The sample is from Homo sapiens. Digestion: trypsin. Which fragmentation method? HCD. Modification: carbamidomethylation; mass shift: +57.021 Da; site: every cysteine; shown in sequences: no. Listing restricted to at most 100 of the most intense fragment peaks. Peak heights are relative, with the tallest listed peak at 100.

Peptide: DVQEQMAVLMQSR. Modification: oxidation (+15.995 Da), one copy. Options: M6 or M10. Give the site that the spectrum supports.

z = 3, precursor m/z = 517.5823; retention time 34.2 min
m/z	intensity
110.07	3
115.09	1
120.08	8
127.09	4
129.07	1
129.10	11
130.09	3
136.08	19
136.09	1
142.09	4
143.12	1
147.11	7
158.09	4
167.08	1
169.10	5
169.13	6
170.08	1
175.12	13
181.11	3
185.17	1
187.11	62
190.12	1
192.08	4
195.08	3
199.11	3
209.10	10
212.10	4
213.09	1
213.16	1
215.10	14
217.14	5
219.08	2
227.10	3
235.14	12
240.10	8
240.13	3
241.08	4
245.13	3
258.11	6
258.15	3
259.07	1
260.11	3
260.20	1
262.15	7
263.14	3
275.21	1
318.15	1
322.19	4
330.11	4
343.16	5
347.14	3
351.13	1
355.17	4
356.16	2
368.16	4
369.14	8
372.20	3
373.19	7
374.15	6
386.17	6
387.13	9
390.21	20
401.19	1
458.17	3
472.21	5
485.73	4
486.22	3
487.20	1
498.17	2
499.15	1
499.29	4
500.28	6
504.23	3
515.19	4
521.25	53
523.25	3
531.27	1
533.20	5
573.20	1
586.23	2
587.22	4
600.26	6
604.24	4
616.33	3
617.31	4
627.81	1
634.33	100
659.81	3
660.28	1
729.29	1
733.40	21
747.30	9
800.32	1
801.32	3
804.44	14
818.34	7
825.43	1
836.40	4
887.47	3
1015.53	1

ion(s): y4 at 521.25, y5 at 634.33 and y6 at 733.40 | fits: M6 | does not fit: M10. Result: site M6, DVQEQM(ox)AVLMQSR.

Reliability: 99%
Marked peaks:
y1-NH3 158.09
y1 175.12
internal VL-CO 185.17
a2 187.11
internal VL 213.16
b2 215.10
internal M(ox)A 219.08
internal QE-H2O 240.10
y2-NH3 245.13
internal QE 258.11
internal MQ 260.11
y2 262.15
internal M(ox)AV 318.15
b3 343.16
internal QM(ox)A 347.14
internal QEQ-H2O 368.16
y3-H2O 372.20
y3-NH3 373.19
internal QEQ 386.17
y3 390.21
b4 472.21
y4-NH3 504.23
y4 521.25
y9-H2O++ 531.27
internal QEQM(ox) 533.20
b5 600.26
y5-H2O 616.33
y5-NH3 617.31
y5 634.33
y11-H2O++ 659.81
b6-H2O 729.29
y6 733.40
b6 747.30
b7-H2O 800.32
y7 804.44
b7 818.34
y8-CH4SO 887.47
y9-CH4SO 1015.53